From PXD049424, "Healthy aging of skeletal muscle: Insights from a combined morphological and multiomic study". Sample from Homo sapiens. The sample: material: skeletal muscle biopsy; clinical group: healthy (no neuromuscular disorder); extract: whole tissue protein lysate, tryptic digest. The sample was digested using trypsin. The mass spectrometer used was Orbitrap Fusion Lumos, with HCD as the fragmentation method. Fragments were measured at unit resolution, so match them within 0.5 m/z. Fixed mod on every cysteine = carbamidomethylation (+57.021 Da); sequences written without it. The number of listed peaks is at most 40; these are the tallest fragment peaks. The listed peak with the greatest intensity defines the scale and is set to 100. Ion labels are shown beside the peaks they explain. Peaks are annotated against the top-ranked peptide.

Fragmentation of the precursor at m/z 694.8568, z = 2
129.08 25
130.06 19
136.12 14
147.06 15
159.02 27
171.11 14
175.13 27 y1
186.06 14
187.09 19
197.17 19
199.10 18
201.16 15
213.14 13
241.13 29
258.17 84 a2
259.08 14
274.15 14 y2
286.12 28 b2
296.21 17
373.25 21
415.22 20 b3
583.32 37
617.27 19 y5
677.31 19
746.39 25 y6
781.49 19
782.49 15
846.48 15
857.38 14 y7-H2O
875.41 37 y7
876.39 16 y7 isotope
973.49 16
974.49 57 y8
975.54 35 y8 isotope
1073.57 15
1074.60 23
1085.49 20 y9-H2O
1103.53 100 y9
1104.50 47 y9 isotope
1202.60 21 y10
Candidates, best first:
  WVEVEETIEVR - 99%
Modifications: none; Formula: C62H97N15O21; Mass error: +0.5 ppm; Intensity explained: 56%; Source protein: Isoform 3 of Obscurin (OBSCN, Q5VST9-3); Species: Homo sapiens; Residues the ladder does not order: T7-E9